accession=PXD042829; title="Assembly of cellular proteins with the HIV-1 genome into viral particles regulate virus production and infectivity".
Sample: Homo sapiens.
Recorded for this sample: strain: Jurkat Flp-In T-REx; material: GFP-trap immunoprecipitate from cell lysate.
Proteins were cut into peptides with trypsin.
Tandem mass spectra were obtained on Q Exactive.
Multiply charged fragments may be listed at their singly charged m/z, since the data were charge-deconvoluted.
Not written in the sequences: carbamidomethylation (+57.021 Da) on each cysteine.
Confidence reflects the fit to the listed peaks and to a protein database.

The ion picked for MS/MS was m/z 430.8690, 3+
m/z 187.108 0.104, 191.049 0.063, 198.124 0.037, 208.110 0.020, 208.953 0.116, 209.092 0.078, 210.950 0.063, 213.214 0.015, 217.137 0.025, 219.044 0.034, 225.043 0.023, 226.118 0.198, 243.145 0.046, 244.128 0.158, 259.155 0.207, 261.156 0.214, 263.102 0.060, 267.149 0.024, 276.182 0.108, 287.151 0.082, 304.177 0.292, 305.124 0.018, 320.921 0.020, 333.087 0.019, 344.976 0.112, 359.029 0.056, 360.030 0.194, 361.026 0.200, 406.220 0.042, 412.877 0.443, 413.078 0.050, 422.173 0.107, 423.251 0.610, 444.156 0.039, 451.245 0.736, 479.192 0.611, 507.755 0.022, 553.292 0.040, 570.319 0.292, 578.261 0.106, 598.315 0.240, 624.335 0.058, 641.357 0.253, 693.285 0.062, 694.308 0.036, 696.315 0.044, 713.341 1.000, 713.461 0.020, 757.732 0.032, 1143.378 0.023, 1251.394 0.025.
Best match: RFFFDVGCN(+0.98)K
Assignment confidence: likely
Precursor neutral mass: 1289.585 Da
Annotation:
m/z 187.108 0.104 [unknown], 191.049 0.063 [unknown], 198.124 0.037 [unknown], 208.110 0.020 [unknown], 208.953 0.116 [unknown], 209.092 0.078 [unknown], 210.950 0.063 [unknown], 213.214 0.015 [unknown], 217.137 0.025 [unknown], 219.044 0.034 [unknown], 225.043 0.023 [unknown], 226.118 0.198 [unknown], 243.145 0.046 [unknown], 244.128 0.158 [y(2)-H2O], 259.155 0.207 [unknown], 261.156 0.214 [unknown], 263.102 0.060 [internal-FD], 267.149 0.024 [unknown], 276.182 0.108 [a(2)], 287.151 0.082 [b(2)-NH3], 304.177 0.292 [b(2)], 305.124 0.018 [unknown], 320.921 0.020 [unknown], 333.087 0.019 [internal-GCN(+0.98)], 344.976 0.112 [unknown], 359.029 0.056 [unknown], 360.030 0.194 [unknown], 361.026 0.200 [unknown], 406.220 0.042 [unknown], 412.877 0.443 [unknown], 413.078 0.050 [unknown], 422.173 0.107 [y(3)], 423.251 0.610 [a(3)], 444.156 0.039 [unknown], 451.245 0.736 [b(3)], 479.192 0.611 [y(4)], 507.755 0.022 [unknown], 553.292 0.040 [unknown], 570.319 0.292 [a(4)], 578.261 0.106 [y(5)], 598.315 0.240 [b(4)], 624.335 0.058 [unknown], 641.357 0.253 [unknown], 693.285 0.062 [y(6)], 694.308 0.036 [unknown], 696.315 0.044 [b(5)-NH3], 713.341 1.000 [b(5)], 713.461 0.020 [unknown], 757.732 0.032 [unknown], 1143.378 0.023 [unknown], 1251.394 0.025 [unknown].